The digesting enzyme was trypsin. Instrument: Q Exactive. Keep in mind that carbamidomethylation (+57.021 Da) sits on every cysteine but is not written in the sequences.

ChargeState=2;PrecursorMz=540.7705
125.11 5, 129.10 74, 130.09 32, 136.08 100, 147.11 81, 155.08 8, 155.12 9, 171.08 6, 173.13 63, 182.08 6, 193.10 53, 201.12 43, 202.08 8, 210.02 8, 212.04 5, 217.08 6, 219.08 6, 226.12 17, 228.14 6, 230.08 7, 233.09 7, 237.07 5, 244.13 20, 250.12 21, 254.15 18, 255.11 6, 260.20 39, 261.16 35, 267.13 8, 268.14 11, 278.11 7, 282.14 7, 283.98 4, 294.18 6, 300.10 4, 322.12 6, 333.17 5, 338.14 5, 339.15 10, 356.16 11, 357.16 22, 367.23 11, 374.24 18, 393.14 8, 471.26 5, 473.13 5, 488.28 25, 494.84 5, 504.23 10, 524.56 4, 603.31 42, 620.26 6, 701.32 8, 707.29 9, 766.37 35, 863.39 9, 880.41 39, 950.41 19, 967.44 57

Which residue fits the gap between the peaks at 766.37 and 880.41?
The match is asparagine (N): gap 114.04, residue mass 114.04.

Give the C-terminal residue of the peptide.
Lysine, i.e. K.

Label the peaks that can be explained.
y1-H2O at 129.10 | y1-NH3 at 130.09 | immonium Y at 136.08 | y1 at 147.11 | a2 at 173.13 | b2 at 201.12 | int(SN) at 202.08 | int(NL) at 228.14 | int(DN) at 230.08 | y2-NH3 at 244.13 | int(NY-CO) at 250.12 | y2 at 261.16 | int(NY) at 278.11 | y3 at 374.24 | int(NYD) at 393.14 | y4-NH3 at 471.26 | y4 at 488.28 | y5 at 603.31 | b6 at 707.29 | y6 at 766.37 | y7-NH3 at 863.39 | y7 at 880.41 | y8-NH3 at 950.41 | y8 at 967.44

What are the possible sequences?
LSNYDNLNK (secure)

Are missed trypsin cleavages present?
The peptide contains none.

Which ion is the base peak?
Ion immonium Y is the peak at m/z 136.08: the immonium ion of tyrosine.